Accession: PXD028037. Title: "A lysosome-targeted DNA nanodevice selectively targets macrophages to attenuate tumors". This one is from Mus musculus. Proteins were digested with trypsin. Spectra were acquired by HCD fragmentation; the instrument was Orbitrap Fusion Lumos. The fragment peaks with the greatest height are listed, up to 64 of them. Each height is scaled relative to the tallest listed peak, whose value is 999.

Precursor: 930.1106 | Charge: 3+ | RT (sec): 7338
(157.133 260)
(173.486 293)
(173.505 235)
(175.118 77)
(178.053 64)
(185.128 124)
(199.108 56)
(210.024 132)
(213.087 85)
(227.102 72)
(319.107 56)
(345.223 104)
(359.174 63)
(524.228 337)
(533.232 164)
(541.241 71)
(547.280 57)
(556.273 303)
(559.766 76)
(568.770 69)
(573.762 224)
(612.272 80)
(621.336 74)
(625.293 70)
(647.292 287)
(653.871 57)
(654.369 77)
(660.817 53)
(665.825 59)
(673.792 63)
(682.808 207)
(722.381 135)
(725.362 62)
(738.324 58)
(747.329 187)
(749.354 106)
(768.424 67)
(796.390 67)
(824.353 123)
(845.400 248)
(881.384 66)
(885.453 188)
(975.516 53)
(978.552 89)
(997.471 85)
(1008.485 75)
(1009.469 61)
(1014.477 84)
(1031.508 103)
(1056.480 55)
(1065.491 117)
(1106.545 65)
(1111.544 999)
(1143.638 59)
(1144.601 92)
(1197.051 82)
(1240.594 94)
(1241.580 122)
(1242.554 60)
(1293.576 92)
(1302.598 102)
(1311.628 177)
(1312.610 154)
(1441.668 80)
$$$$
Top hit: ALPN(deam)GRDAPDGPSVEAEPEYTFEGLR
Conf.: fairly high
Close rivals: none found
PTMs: deamidation on N4
Monoisotopic mass: 2787.2988 Da
Cleavages seen: 15 of 25
Protein: Plectin (Plec, Q9QXS1)
Residues: 2769-2794
Organism: Mus musculus
Stretches of unproven order: A1-L2, P3-D7, P9-D10, P12-S13, V14-E15, F22-E23, G24-L25
What each peak is: {"a2": 157.13, "y1": 175.12, "b2": 185.13, "internal EP-CO": 199.11, "internal PN(deam)": 213.09, "internal EP": 227.10, "y3": 345.22, "y9++": 556.27, "y10-NH3++": 612.27, "y5": 621.34, "b13++": 625.29, "b14-H2O++": 665.83, "y6": 722.38, "b7": 725.36, "b8": 796.39, "y7": 885.45, "y8-NH3": 997.47, "b10": 1008.49, "y8": 1014.48, "b11": 1065.49, "y9": 1111.54, "y10": 1240.59, "b24-NH3++": 1242.55, "y24-H2O++": 1293.58, "y24++": 1302.60, "y11": 1311.63}